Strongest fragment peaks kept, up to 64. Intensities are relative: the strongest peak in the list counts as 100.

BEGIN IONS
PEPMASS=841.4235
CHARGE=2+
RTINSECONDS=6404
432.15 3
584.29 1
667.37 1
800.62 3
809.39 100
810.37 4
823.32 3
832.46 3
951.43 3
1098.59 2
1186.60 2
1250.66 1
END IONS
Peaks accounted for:
* 432.15 = b2
* 584.29 = y5
* 832.46 = prec-H2O²⁺
* 951.43 = b6
* 1098.59 = b7
Candidates, best first:
  [TMT6plex]-SDVYQEM[Oxidation]PAQLR - 85%
Modifications: a TMT 6/10/11-plex tag on the N-terminus and oxidation on M7 | Theoretical neutral mass: 1680.8344 Da | Share of listed intensity explained: 9% | Backbone bonds with an ion: 3 of 11 | Observed mass: 1680.832 Da

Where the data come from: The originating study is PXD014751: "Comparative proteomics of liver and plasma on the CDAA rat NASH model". Sample species: Rattus norvegicus. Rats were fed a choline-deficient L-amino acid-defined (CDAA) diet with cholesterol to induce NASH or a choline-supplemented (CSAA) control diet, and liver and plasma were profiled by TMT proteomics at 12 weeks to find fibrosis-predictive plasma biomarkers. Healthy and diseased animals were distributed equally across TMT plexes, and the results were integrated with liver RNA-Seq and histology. Sample details: strain: Han Wistar (RjHan:WI); time: 12 weeks on diet; diet: CDAA and CSAA animals mixed in one TMT plex. Digested with trypsin. MS2 spectra: CID, acquired on Orbitrap Fusion Lumos. Fragment m/z values are accurate only to about 0.5.